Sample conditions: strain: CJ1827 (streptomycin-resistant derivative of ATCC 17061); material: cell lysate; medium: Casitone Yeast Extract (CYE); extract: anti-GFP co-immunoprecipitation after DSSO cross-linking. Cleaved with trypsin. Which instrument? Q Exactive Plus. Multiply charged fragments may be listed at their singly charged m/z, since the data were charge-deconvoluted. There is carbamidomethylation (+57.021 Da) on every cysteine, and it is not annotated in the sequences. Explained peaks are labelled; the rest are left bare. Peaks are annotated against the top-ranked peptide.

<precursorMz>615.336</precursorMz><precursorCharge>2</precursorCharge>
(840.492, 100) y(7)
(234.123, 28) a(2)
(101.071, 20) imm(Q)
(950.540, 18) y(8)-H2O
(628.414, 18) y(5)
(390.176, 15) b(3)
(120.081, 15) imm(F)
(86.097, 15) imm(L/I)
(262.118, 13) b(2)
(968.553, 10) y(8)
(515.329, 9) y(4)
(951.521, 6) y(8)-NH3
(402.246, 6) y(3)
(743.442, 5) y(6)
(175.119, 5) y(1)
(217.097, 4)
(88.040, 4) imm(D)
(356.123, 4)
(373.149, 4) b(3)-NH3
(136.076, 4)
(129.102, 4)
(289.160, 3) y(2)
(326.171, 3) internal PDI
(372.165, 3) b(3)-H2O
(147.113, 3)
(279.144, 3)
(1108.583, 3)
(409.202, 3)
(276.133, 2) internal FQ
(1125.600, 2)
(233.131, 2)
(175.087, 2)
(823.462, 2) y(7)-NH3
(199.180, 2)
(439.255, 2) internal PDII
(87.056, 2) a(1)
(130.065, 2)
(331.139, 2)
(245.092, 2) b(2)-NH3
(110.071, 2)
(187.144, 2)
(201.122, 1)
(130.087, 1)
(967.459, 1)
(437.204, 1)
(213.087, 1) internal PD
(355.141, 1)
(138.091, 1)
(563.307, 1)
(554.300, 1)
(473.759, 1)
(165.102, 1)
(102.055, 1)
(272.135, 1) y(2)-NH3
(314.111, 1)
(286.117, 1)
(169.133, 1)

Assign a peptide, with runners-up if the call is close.
NFQPDIIINR
Match confidence: confident
Runners-up: n/a

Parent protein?
GlcNAc-PI de-N-acetylase (SAMN05444388_11021, A0A1M5SIW9), residues 149 to 158.

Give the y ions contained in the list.
y1, y2, y3, y4, y5, y6, y7 and y8.